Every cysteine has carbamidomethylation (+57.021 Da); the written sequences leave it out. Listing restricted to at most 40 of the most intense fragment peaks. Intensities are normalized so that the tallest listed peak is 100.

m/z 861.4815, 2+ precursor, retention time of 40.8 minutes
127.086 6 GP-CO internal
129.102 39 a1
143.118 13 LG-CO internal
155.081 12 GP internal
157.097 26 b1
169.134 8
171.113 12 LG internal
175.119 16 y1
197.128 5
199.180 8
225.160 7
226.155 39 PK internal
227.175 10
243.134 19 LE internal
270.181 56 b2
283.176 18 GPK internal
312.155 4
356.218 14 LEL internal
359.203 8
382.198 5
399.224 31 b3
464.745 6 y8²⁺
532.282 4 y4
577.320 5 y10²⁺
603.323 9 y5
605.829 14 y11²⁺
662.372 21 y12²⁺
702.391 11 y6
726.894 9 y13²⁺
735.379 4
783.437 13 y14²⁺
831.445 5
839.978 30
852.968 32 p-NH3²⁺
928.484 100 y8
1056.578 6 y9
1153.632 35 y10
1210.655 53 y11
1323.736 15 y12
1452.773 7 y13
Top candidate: [Carbamyl]-LLELGPKPEVAQQTR 0.99
PTMs: carbamylation on the N-terminus
Monoisotopic mass: 1720.9472 Da
Explained intensity: 87%
Protein match: Coatomer subunit alpha (COPA, P53621)
Organism: Homo sapiens
Order taken from the database: P8-E9, Q12-T14

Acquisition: Organism(s): Homo sapiens. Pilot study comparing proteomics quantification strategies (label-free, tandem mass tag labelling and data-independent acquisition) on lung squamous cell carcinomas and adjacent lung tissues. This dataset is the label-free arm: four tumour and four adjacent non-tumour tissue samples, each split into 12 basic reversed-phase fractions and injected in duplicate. Experimental condition: material: lung tissue; clinical group: lung squamous cell carcinoma tumor; method: label-free LC-MS/MS, Q Exactive, basic reversed-phase fractionation; fraction: bRPLC fraction 10. Proteolysis: trypsin. Frag. method: HCD.